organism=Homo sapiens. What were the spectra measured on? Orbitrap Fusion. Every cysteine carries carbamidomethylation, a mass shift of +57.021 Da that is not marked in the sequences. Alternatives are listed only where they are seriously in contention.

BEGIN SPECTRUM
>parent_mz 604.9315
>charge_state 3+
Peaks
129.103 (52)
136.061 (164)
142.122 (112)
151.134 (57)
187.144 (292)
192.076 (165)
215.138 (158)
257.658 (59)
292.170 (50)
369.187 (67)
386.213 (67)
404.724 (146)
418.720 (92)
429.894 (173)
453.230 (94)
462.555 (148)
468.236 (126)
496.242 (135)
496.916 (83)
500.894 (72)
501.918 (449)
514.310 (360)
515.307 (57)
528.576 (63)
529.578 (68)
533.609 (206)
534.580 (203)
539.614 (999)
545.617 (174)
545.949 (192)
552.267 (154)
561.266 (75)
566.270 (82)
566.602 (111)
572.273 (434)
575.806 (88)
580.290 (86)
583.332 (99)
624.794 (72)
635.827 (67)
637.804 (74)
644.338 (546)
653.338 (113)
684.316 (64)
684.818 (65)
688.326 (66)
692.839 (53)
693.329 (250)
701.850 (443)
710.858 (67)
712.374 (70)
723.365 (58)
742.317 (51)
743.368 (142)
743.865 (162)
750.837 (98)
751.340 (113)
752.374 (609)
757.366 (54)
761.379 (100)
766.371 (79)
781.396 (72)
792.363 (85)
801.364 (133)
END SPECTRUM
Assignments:
* 514.310 = y4
* 257.658 = y4(2+)
* 742.317 = y11(2+)
* 215.138 = b2 +IT
* 369.187 = b6(2+)
* 418.720 = b7(2+) +V
* 129.103 = y1-H2O
* 583.332 = y5-H3PO4
* 292.170 = y5-H3PO4(2+)
* 712.374 = y6-H3PO4
* 624.794 = y10-H3PO4(2+)
* 693.329 = y11-H3PO4(2+)
* 750.837 = y12-H3PO4(2+)
* 801.364 = y13-H3PO4(2+)
* 453.230 = b8-H3PO4(2+)
* 187.144 = a2
* 572.273 = parent-H3PO4(3+)
* 515.307 = y4 13C
* 751.340 = y12-H3PO4(2+) 13C
ID: ITDHRNVS[+79.9663]ES[+79.9663]PNRK
Confidence in the match: secure, 99%
Formula: C67H115N25O30P2
Error: +0.5 ppm
Matched intensity: 26%
Bonds covered: 5 of 13
Protein's organism: Homo sapiens
Neutral mass: 1811.773 Da
Residues whose order the peaks leave open: I1-T2, H4-N6, S8-S10, P11-K14